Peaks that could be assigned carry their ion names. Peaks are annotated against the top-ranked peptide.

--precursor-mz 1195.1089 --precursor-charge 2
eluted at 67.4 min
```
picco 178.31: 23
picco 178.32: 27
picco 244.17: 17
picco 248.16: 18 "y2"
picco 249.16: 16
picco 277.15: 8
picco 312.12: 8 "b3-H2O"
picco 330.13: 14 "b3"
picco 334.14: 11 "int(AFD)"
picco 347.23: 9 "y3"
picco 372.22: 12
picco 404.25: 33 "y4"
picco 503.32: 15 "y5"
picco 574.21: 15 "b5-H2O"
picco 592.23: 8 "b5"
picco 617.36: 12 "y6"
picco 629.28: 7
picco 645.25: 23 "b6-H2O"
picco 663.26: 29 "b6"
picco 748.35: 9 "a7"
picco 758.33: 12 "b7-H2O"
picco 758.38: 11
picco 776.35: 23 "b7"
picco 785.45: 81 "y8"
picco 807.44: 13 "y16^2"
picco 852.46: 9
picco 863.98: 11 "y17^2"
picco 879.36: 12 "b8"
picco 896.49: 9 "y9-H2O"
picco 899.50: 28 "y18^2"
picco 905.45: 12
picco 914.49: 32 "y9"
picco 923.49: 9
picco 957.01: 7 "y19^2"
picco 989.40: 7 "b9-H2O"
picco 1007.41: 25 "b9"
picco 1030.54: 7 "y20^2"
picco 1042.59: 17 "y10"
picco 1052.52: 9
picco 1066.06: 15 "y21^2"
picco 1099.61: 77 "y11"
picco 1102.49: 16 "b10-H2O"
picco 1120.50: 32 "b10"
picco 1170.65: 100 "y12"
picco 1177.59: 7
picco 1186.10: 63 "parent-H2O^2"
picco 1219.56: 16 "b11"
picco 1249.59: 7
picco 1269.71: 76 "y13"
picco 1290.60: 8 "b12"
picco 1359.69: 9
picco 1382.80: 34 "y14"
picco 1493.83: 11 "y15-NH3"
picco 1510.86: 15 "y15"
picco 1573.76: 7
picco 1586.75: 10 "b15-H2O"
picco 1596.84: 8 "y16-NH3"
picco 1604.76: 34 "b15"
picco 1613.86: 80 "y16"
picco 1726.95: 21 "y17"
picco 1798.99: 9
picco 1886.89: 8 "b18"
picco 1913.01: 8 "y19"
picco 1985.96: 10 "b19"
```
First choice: EEAFDAICQLVAGKEPANVGVTK, confident, 99%
Modified residues: none
Calculated mass: 2388.1995 Da
Precursor mass error: +1.6 ppm
Protein: Tubulin polymerization-promoting protein family member 3 (TPPP3, Q9BW30)
Position in protein: 93-115
Taxon: Homo sapiens
Stretches of unproven order: P16-A17, T22-K23

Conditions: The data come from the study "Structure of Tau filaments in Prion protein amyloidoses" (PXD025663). Sampled organism(s): Homo sapiens. The sample: material: frontal cortex; clinical group: Alzheimer disease; extract: sarkosyl-insoluble Tau fraction. Digestion: trypsin. Acquired on Orbitrap Fusion Lumos with HCD.